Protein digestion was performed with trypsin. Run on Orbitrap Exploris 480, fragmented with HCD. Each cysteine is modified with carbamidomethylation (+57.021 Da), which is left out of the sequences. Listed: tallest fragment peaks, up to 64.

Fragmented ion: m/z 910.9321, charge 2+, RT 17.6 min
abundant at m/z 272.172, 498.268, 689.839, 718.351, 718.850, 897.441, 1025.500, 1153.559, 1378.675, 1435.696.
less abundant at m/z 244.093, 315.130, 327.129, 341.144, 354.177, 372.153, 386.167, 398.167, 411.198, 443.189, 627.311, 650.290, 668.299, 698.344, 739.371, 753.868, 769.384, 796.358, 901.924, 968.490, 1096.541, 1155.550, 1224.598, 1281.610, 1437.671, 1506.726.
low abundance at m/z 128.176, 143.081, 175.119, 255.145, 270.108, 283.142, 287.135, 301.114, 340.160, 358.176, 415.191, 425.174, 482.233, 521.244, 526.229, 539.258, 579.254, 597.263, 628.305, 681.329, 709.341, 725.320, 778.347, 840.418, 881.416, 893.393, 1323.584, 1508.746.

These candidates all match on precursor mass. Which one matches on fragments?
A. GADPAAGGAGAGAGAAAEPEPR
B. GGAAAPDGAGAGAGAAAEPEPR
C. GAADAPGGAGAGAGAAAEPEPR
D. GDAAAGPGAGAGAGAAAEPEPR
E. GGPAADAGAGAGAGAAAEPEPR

GDAAAGPGAGAGAGAAAEPEPR (D). b and y ions that find a matching peak: 21 for A, 19 for B, 25 for C, 28 for D and 21 for E.

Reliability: 0.99
Peak labels: 143.081 int(AA), 175.119 y1, 244.093 b3, 255.145 y2-17, 272.172 y2, 283.142 int(AGPG), 287.135 a4, 315.130 b4, 354.177 int(PGAGA), 386.167 b5, 411.198 int(PGAGAG), 415.191 a6, 425.174 b6-18, 443.189 b6, 498.268 y4, 579.254 b8-18, 597.263 b8, 627.311 y5, 650.290 b9-18, 668.299 b9, 689.839 y16^2+, 698.344 y6, 709.341 y17-18^2+, 718.351 y17^2+, 718.850 y17^2+ M+1, 725.320 b10, 753.868 y18^2+, 769.384 y7, 778.347 b11-18, 796.358 b11, 840.418 y8, 897.441 y9, 901.924 p-18^2+, 1025.500 y11, 1096.541 y12, 1153.559 y13, 1224.598 y14, 1281.610 y15, 1323.584 b18, 1378.675 y16, 1435.696 y17, 1506.726 y18